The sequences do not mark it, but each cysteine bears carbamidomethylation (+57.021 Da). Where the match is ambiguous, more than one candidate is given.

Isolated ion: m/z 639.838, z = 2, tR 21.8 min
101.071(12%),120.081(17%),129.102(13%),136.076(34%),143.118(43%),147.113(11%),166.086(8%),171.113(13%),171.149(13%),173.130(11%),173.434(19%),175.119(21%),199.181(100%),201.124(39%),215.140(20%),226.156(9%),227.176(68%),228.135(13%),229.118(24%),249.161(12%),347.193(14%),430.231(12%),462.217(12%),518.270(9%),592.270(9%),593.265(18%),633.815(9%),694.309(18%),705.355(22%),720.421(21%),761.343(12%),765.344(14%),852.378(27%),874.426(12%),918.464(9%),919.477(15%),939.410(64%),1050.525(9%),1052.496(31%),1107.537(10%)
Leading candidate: LLISSATMDAEK
Probability: 0.99
Mods: none
Elemental formula: C54H95N13O20S
Calculated monoisotopic mass: 1277.6537 Da
Intensity explained: 52%
Backbone bonds with an ion: 9 of 11
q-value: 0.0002
Precursor neutral mass: 1277.661 Da
Residues whose order the peaks leave open: A10-E11
What each peak is:
101.071(12%) [?],120.081(17%) [?],129.102(13%) [y1-H2O],136.076(34%) [?],143.118(43%) [?],147.113(11%) [y1],166.086(8%) [?],171.113(13%) [?],171.149(13%) [?],173.130(11%) [IS-CO internal],173.434(19%) [?],175.119(21%) [?],199.181(100%) [a2],201.124(39%) [IS internal],215.140(20%) [?],226.156(9%) [?],227.176(68%) [b2],228.135(13%) [?],229.118(24%) [?],249.161(12%) [?],347.193(14%) [y3],430.231(12%) [?],462.217(12%) [y4],518.270(9%) [?],592.270(9%) [?],593.265(18%) [y5],633.815(9%) [?],694.309(18%) [y6],705.355(22%) [?],720.421(21%) [?],761.343(12%) [?],765.344(14%) [y7],852.378(27%) [y8],874.426(12%) [?],918.464(9%) [?],919.477(15%) [?],939.410(64%) [y9],1050.525(9%) [?],1052.496(31%) [y10],1107.537(10%) [?]

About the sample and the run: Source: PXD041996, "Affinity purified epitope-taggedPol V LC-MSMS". The sample was obtained from Arabidopsis thaliana. The sample: strain: T87 cell line; material: cultured cells; genotype: stably expressing 3xFLAG-10xHis-NRPE1 and GFP; extract: anti-FLAG affinity purified Pol V complex; medium: JPL3 medium. Protein digestion was performed with trypsin. Acquired on Q Exactive with HCD.